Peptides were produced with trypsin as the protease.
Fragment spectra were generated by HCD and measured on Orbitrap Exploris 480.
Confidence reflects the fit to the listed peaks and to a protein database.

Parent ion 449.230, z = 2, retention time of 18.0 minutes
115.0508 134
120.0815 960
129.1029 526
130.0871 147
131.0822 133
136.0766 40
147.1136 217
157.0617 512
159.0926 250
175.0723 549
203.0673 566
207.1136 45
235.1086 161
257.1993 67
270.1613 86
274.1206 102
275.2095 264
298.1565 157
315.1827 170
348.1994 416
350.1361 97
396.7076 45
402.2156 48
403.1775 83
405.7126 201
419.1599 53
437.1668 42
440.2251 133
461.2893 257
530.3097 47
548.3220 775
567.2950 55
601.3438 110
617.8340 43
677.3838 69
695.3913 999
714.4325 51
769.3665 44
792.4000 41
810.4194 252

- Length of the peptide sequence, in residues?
  It contains 7 residues.

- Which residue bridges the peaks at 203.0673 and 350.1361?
  It works out to 147.0688, which fits phenylalanine (F) (residue mass 147.0684).

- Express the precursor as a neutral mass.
  Using (m/z − 1.00728) × 2, the mass is 896.445 Da.

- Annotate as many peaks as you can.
  147.1136 = y1; 275.2095 = y2; 461.2893 = y3; 548.3220 = y4; 695.3913 = y5; 348.1994 = y5++; 810.4194 = y6; 405.7126 = y6++; 203.0673 = b2; 350.1361 = b3; 437.1668 = b4; 129.1029 = y1-H2O; 130.0871 = y1-NH3; 257.1993 = y2-H2O; 530.3097 = y4-H2O; 677.3838 = y5-H2O; 396.7076 = y6-H2O++; 419.1599 = b4-H2O; 175.0723 = a2; 440.2251 = p-H2O++; 207.1136 = FS-CO internal; 235.1086 = FS internal; 274.1206 = SW internal; 315.1827 = WK internal; 402.2156 = SWK internal; 120.0815 = imm F; 159.0926 = imm W

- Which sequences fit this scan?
  SDFSWKK
Est. probability: 99%

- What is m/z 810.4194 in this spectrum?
  The ion y6 gives the peak at m/z 810.4194; it corresponds to the last 6 residues (DFSWKK), charge 1+.

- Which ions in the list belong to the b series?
  b2, b3 and b4.